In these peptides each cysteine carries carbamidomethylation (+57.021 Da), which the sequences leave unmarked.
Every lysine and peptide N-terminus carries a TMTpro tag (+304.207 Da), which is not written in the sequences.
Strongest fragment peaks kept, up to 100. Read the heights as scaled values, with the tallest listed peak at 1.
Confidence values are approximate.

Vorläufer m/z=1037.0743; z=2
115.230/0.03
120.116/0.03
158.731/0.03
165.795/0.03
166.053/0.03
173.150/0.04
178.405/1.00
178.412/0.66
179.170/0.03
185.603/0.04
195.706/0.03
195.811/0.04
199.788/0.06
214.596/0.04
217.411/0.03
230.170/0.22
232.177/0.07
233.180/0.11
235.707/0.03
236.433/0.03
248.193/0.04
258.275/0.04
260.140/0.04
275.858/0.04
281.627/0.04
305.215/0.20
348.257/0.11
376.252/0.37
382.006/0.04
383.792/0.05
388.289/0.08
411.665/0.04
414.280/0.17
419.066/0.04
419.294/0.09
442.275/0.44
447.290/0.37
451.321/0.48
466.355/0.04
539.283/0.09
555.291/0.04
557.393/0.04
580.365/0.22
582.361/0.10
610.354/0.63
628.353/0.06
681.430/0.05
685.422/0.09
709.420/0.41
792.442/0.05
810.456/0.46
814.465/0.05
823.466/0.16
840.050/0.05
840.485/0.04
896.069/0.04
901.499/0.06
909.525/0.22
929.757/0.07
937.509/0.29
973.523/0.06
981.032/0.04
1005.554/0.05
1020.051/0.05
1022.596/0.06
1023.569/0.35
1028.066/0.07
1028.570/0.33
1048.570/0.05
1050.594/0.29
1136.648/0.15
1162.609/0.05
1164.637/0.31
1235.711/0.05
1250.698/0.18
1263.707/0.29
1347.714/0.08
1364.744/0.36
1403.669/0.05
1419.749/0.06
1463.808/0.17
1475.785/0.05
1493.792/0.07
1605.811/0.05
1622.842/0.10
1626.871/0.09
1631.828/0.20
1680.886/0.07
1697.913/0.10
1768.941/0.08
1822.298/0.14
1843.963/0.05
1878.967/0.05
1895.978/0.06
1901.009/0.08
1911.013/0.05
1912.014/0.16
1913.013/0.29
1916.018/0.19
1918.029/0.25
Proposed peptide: AAYVNNLNVTEEK - almost certain, 99%
Theoretical neutral mass: 2072.1399 Da
Matched intensity: 53%
Bond coverage: 12 of 12
Source protein: Superoxide dismutase [Mn], mitochondrial (SOD2, P04179)
Cleavage: one end was not made by the enzyme
Residues whose order the peaks leave open: none
Peak assignments: intact tag = 305.215, a1 = 348.257, b1 = 376.252, a2 = 419.294, b2 = 447.290, y1 = 451.321, y2 = 580.365, a3 = 582.361, b3 = 610.354, a4 = 681.430, b4 = 709.420, y4-H2O = 792.442, y4 = 810.456, b5 = 823.466, y5 = 909.525, b6 = 937.509, y6-H2O = 1005.554, a7 = 1022.596, y6 = 1023.569, precursor-NH3 2+ = 1028.570, b7 = 1050.594, y7 = 1136.648, b8 = 1164.637, a9 = 1235.711, y8 = 1250.698, b9 = 1263.707, b10 = 1364.744, y10 = 1463.808, b11-H2O = 1475.785, b11 = 1493.792, b12-NH3 = 1605.811, b12 = 1622.842, y11 = 1626.871, y12-NH3 = 1680.886, y12 = 1697.913

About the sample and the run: The sample originates from Homo sapiens. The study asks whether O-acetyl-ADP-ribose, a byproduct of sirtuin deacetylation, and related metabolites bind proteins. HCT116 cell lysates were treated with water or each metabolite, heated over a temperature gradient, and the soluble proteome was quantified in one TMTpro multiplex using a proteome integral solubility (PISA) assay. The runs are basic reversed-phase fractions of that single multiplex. Sample conditions: strain: HCT116; material: cell lysate; extract: soluble fraction after 48-58 °C heat gradient; multiplexed treatments: water control, O-acetyl-ADP-ribose, ADP-ribose, nicotinamide, NAD, AMP (1 mM each). Protein cleavage by trypsin. Data were collected with HCD fragmentation on Orbitrap Fusion Lumos.